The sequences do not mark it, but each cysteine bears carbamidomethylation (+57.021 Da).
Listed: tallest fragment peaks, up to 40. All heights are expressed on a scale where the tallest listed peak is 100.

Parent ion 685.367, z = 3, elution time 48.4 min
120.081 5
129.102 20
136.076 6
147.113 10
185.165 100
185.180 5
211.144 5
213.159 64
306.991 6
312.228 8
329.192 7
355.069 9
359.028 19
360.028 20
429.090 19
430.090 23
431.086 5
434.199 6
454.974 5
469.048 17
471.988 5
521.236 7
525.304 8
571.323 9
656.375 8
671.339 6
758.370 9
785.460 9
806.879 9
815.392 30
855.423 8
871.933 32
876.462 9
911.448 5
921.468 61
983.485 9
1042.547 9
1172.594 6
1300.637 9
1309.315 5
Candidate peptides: {"LVVINSQEEQEFLSYKK": 0.99}
PTMs: none
Formula: C93H148N22O30
Explained intensity: 64%
Cleavages seen: 9 of 16
From protein: C-type lectin domain family 4 member E (CLEC4E, Q9ULY5)
Location: 115-131
Measured neutral mass: 2053.079 Da
Order not fixed by the main ion series: L1-V2, S6-Q7, Q10-E11, F12-L13, S14-K16
Fragment annotation:
- 120.081: imm(F)
- 129.102: y1-H2O
- 136.076: imm(Y)
- 147.113: y1
- 185.165: a2
- 213.159: b2
- 312.228: b3
- 525.304: y4
- 758.370: y12++
- 785.460: y6
- 806.879: y13-NH3++
- 815.392: y13++
- 871.933: y14++
- 921.468: y15++
- 1042.547: y8
- 1300.637: y10

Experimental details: The sample is from Homo sapiens. The peptide ions were fragmented by HCD.